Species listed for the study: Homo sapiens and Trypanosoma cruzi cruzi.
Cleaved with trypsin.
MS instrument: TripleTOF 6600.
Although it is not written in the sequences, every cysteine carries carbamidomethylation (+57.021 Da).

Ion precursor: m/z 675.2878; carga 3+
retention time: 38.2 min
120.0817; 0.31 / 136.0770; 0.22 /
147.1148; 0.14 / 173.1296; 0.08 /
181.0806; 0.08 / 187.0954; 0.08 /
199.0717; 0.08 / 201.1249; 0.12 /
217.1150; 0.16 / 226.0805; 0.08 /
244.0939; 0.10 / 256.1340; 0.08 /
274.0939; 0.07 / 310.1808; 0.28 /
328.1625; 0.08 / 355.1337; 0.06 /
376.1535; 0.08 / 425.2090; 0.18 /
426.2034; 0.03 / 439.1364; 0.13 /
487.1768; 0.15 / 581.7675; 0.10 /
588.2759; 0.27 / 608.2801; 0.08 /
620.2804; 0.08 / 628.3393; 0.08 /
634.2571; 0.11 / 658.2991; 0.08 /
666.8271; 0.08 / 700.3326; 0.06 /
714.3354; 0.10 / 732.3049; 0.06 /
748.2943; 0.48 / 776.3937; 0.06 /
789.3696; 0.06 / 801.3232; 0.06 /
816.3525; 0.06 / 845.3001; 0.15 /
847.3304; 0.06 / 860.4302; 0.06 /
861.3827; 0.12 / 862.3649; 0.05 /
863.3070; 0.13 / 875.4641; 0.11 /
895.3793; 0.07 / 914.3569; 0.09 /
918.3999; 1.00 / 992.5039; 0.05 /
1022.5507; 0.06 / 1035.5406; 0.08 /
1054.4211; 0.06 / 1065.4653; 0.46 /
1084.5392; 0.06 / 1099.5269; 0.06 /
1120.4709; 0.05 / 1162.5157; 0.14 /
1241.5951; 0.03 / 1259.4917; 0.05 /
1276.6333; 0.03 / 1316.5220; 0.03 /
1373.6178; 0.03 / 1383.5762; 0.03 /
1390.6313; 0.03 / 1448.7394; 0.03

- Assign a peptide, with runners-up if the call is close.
  NEDQFGNGPFGLCYDYK [confident]

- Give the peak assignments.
  immonium F (120.0817), immonium Y (136.0770), y1 (147.1148), b2-H2O (226.0805), b2 (244.0939), y2 (310.1808), y3 (425.2090), b4 (487.1768), y9++ (581.7675), y4 (588.2759), b5 (634.2571), y11-H2O++ (658.2991), y5 (748.2943), b8-NH3 (845.3001), y6 (861.3827), y7 (918.3999), y8 (1065.4653), y9 (1162.5157), y12 (1390.6313)

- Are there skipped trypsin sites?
  No missed cleavages.

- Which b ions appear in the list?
  b2, b4 and b5.

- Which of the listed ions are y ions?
  y1, y2, y3, y4, y5, y6, y7, y8, y9 and y12.